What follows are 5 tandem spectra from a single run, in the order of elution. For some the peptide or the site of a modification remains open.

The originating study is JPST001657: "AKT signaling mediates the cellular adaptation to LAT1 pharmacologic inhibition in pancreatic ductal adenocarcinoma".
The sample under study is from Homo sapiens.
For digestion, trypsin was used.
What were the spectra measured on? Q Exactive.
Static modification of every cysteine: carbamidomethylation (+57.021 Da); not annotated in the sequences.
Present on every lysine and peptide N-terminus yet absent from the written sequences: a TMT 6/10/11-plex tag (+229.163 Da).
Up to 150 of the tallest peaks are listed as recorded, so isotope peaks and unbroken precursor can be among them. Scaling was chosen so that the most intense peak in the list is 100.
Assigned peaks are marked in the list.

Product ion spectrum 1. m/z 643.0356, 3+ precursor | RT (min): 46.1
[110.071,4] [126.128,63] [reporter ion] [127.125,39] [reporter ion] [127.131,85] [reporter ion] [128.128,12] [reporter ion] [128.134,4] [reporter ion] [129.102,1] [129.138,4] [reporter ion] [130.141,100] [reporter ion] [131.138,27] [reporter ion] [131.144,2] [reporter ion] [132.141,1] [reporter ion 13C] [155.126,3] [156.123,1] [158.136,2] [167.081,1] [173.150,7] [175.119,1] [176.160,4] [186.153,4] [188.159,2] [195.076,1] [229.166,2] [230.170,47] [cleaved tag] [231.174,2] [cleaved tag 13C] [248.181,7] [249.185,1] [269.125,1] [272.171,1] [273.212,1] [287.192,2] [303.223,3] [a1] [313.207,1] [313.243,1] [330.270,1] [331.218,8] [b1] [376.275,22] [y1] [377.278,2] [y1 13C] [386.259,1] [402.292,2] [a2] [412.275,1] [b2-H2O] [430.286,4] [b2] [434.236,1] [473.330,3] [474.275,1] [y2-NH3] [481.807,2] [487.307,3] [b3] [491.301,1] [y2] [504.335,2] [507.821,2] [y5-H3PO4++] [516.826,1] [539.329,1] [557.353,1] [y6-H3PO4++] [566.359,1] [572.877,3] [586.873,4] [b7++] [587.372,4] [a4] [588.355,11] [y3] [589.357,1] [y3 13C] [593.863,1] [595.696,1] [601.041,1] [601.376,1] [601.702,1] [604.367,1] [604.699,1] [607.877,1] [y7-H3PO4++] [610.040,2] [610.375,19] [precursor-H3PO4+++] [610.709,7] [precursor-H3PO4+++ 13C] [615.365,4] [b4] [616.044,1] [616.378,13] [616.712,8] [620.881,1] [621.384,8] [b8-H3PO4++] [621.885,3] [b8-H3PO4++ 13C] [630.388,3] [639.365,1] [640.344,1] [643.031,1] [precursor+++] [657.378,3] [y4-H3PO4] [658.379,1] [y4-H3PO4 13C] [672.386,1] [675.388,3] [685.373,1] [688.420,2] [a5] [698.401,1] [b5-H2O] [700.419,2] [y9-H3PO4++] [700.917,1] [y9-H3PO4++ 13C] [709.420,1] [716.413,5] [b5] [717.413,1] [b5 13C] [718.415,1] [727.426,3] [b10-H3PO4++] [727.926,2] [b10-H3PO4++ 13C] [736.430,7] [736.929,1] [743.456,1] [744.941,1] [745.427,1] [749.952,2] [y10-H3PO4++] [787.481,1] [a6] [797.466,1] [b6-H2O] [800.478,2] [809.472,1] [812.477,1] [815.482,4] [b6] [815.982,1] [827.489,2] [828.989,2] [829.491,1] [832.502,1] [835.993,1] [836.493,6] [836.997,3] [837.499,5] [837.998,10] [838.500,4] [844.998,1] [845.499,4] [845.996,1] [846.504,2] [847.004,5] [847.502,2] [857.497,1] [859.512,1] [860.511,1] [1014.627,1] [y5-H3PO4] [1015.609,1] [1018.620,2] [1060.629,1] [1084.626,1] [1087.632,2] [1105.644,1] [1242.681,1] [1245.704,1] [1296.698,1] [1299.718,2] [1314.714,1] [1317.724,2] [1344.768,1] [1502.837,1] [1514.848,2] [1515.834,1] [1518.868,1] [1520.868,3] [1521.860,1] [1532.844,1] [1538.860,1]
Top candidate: TVGQTVKS[+79.9663]PDK
Confidence in the match: 99%
Alternatives: -
Precursor error: +2.8 ppm
Organism: Homo sapiens
Precursor neutral mass: 1926.085 Da

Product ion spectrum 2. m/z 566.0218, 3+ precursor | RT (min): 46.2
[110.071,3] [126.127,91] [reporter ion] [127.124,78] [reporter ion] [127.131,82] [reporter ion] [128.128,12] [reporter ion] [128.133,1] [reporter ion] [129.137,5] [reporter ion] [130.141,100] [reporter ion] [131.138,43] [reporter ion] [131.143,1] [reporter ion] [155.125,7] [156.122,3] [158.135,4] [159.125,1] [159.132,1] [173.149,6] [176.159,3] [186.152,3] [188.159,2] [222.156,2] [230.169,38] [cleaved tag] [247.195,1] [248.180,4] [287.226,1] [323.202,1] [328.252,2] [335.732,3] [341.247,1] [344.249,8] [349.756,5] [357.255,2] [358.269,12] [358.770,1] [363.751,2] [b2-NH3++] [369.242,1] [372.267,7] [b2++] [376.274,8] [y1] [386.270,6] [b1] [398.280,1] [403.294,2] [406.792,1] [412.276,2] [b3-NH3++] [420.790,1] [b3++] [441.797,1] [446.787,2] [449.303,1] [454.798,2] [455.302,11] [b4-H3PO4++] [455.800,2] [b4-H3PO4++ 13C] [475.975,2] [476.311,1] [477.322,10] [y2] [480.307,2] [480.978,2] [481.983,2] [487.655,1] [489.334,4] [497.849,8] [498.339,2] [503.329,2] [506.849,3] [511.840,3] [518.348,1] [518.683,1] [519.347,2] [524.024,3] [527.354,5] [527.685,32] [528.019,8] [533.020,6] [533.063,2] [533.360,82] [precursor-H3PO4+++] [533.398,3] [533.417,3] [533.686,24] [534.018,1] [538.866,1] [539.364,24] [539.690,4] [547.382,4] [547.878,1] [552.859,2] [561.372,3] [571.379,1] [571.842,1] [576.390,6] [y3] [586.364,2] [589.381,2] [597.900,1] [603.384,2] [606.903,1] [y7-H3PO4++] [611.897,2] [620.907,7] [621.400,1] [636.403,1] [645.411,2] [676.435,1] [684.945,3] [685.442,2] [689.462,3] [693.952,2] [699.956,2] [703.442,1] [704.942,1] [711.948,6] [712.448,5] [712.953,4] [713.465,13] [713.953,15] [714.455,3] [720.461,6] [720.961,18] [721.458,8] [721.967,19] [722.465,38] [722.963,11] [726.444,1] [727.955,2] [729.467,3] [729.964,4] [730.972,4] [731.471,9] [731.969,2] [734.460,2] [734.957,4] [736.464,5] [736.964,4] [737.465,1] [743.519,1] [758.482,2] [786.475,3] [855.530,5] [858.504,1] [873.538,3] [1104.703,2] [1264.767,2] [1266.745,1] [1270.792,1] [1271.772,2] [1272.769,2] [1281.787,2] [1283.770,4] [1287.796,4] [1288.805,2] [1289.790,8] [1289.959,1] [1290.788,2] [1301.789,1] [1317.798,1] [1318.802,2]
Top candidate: RKPS[+79.9663]IVTK
Confidence in the match: 99%
Alternatives: -
Precursor error: +1.1 ppm
Organism: Homo sapiens
Precursor neutral mass: 1695.044 Da

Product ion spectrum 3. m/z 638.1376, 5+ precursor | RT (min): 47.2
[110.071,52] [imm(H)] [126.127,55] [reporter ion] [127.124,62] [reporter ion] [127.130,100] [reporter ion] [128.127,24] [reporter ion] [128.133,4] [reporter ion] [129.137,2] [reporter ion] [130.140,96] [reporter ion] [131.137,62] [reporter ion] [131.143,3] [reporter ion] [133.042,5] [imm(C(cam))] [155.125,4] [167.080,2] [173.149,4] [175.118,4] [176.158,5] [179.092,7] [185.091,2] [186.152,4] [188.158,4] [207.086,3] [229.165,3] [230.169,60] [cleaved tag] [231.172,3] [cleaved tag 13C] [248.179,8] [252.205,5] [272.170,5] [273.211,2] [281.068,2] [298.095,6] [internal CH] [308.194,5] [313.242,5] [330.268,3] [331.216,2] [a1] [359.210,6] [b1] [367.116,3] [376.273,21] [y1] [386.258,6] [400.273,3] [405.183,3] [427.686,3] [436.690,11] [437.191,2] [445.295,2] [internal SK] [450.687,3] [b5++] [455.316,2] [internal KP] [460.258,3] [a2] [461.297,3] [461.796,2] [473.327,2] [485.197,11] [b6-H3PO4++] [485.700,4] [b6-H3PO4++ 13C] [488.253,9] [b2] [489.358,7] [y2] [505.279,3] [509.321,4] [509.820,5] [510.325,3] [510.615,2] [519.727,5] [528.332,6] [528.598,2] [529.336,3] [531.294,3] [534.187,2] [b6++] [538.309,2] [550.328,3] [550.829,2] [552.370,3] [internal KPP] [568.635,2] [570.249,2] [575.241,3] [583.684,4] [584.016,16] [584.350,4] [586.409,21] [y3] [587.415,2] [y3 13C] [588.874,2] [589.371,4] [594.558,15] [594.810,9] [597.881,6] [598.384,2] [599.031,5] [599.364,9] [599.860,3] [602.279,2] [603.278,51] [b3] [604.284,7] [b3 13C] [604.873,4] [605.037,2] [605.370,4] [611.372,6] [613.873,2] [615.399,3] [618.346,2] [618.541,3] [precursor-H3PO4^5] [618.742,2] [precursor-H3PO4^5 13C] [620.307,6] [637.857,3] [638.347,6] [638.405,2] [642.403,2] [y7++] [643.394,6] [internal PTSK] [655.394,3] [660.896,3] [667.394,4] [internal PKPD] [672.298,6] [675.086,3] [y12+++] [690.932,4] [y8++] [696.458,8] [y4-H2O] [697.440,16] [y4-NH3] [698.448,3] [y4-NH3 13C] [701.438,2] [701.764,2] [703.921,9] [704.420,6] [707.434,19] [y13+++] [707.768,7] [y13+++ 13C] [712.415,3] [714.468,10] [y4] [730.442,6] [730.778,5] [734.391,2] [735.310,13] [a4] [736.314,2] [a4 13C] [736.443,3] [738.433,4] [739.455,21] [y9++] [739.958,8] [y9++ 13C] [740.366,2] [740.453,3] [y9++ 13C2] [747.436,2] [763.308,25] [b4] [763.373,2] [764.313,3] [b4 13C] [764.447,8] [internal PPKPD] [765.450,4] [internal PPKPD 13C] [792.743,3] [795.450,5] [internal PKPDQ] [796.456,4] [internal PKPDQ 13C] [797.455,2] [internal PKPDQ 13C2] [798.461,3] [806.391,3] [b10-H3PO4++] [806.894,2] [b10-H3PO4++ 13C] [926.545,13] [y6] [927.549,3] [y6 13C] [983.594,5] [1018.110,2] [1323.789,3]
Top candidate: EEDCHS[+79.9663]PTSKPPKPDQPLK
Confidence in the match: 98%
Alternatives: -
Precursor error: -2.7 ppm
Organism: Homo sapiens
Precursor neutral mass: 3185.652 Da

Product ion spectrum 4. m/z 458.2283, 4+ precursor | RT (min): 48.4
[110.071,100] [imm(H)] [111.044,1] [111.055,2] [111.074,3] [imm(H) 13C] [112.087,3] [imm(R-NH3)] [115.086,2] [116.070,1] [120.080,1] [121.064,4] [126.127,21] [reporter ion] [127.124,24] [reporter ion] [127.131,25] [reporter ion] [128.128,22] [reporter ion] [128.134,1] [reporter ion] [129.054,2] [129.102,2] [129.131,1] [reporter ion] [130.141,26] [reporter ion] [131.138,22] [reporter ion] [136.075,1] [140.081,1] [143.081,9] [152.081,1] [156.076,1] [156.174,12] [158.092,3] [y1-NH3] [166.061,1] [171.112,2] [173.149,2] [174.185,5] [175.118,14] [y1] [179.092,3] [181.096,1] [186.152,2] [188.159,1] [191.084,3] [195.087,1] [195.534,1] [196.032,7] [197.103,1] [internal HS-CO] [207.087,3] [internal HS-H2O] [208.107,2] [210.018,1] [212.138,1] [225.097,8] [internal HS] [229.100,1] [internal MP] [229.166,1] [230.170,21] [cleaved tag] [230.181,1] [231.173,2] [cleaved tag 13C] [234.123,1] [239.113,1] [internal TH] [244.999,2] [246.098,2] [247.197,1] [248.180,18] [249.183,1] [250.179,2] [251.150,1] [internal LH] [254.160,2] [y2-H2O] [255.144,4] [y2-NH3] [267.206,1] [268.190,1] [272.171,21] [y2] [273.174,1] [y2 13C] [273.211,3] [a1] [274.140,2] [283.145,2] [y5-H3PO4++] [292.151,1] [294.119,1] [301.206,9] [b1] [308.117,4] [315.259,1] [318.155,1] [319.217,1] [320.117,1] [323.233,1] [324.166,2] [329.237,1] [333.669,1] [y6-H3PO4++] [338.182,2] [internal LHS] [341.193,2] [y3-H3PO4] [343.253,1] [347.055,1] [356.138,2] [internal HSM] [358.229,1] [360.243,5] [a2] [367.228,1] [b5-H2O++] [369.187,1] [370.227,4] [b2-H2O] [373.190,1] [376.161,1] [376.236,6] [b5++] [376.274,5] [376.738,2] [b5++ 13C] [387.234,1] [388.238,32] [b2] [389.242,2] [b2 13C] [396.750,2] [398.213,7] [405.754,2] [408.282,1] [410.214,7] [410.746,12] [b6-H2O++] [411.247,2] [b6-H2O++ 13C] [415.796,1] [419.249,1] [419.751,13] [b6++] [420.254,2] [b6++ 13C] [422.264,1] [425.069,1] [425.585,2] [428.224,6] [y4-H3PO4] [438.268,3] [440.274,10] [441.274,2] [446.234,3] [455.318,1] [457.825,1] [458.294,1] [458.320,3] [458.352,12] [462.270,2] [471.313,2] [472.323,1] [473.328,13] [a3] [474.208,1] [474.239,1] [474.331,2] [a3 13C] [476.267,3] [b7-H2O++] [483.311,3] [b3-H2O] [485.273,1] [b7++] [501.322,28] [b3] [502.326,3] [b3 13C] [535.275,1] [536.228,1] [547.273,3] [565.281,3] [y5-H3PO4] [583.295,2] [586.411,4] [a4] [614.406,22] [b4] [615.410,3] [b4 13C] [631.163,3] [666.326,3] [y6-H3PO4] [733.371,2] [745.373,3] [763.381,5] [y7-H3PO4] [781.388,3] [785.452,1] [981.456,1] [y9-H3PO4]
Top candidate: ASLLHSMPTHSS[+79.9663]PR
Confidence in the match: 65%
Alternatives: ASLLHS[+79.9663]MPTHSSPR - 15%; ASLLHSMPT[+79.9663]HSSPR - 15%
The fragments leave the site open.
Organism: Homo sapiens
Precursor neutral mass: 1828.884 Da

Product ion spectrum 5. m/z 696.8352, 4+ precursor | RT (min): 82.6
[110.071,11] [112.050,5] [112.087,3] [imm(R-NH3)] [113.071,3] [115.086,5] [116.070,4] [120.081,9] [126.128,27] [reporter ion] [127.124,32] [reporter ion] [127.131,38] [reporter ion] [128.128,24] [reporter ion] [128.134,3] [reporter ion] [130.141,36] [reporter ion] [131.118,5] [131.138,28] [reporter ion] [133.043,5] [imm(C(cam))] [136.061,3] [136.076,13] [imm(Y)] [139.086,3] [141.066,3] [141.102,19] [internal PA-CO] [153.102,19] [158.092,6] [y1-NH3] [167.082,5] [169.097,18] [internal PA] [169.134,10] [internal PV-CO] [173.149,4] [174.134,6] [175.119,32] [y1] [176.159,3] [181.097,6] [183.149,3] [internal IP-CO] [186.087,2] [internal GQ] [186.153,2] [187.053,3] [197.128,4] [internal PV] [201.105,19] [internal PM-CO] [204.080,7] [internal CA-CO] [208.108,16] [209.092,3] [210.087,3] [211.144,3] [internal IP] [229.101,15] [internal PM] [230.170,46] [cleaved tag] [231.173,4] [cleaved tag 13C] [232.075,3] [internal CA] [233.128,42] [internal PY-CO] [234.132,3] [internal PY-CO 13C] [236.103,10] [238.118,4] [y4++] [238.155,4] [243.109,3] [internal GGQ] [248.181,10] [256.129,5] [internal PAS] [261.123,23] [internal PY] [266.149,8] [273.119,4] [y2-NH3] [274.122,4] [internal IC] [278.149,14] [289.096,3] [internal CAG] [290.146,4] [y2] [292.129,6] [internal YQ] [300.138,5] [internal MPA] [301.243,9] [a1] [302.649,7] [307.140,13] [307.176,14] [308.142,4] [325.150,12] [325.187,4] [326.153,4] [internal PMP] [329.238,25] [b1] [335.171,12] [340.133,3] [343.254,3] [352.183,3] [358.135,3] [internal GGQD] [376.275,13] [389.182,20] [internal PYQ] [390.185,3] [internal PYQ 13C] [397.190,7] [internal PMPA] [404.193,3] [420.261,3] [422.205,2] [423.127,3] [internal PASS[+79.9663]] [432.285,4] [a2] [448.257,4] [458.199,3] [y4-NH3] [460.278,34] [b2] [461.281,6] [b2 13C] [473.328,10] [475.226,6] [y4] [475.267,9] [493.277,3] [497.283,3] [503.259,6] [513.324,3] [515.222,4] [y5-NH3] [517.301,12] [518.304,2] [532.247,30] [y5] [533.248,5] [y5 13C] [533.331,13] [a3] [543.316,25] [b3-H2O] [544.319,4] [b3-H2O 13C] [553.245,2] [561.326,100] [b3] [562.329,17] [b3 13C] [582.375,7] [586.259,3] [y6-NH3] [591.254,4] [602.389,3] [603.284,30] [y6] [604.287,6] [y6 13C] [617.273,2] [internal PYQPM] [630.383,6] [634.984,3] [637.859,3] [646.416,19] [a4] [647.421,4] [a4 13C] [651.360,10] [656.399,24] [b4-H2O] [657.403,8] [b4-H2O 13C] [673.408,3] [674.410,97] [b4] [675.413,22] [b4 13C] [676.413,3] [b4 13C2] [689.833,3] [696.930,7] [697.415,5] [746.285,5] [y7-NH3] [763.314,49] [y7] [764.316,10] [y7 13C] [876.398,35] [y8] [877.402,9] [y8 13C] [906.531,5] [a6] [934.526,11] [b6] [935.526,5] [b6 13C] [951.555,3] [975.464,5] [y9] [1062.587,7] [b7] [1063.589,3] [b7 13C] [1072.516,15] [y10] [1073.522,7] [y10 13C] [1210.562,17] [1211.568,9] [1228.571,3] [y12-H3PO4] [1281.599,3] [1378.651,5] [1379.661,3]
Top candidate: VMTIPYQPMPASS[+79.9663]PVICAGGQDR
Confidence in the match: 80%
Alternatives: VMTIPYQPMPAS[+79.9663]SPVICAGGQDR - 20%
The fragments leave the site open.
Organism: Homo sapiens
Precursor neutral mass: 2783.312 Da